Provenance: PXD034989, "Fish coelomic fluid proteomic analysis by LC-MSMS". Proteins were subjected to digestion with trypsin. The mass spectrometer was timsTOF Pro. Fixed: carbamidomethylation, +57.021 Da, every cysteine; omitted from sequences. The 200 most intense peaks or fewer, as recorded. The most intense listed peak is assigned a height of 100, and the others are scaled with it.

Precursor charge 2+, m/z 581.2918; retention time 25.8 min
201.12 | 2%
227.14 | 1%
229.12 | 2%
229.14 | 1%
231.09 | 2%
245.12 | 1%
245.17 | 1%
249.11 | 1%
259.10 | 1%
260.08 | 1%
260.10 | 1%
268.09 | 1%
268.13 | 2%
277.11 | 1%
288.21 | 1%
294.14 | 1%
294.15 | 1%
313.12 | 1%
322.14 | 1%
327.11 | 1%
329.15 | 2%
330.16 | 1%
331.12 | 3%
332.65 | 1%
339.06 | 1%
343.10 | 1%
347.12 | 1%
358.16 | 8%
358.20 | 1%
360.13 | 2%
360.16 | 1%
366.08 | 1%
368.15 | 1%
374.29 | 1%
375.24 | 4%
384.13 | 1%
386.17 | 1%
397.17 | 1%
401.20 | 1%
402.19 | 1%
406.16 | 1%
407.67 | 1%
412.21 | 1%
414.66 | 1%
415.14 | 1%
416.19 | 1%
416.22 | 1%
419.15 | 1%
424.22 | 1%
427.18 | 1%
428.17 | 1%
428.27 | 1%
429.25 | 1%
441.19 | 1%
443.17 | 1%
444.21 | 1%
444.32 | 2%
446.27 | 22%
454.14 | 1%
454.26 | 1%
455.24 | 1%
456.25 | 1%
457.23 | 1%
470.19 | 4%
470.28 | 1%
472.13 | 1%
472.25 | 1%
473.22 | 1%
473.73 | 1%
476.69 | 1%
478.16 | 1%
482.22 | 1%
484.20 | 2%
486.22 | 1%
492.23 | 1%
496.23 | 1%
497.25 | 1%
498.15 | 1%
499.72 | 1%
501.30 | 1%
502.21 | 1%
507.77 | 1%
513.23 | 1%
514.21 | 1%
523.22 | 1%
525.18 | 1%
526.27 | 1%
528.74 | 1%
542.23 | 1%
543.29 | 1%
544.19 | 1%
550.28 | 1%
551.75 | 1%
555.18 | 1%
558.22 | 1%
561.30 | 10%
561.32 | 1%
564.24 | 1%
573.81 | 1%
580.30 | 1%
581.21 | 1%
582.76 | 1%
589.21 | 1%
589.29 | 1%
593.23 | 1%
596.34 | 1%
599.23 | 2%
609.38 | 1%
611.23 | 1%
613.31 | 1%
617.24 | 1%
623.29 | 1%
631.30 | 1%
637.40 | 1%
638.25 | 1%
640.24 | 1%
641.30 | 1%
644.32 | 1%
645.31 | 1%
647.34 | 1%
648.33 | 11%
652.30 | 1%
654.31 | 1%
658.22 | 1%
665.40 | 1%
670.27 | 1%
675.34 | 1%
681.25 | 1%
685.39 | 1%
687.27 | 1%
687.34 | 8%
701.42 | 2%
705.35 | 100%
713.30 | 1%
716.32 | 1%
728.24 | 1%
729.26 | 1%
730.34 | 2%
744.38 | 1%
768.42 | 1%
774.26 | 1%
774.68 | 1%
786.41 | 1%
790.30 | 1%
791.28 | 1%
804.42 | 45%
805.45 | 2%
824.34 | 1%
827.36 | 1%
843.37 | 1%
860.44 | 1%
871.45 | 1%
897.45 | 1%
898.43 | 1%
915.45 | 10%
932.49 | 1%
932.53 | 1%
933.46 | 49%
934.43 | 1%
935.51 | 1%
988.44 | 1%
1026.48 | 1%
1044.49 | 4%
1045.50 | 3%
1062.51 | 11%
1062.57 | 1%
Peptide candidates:
1. VEEVGSDALSR: 0.99
PTMs: none | Calculated mass: 1160.5673 Da | Precursor error: +1.5 ppm | Intensity explained: 70% | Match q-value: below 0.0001 | Source protein: Hemoglobin embryonic subunit alpha-like (LOC116059739, A0A8C9X054) | Location: 99-109 | Measured neutral mass: 1160.569 Da | Order taken from the database: L9-R11
Annotation:
ion	m/z
y7	705.35
y9	933.46
y8	804.42
y4	446.27
y10	1062.51
y6	648.33
y9-H2O	915.45
y5	561.30
y7-H2O	687.34
b3	358.16
y3	375.24
y10-H2O	1044.49
int. GSDA	331.12
y10-H2O+i	1045.50
a2	201.12
b2	229.12
y8-H2O	786.41
y5-H2O	543.29
b4	457.23
y6-NH3	631.30
y2-NH3	245.12
b5-H2O	496.23
a3	330.16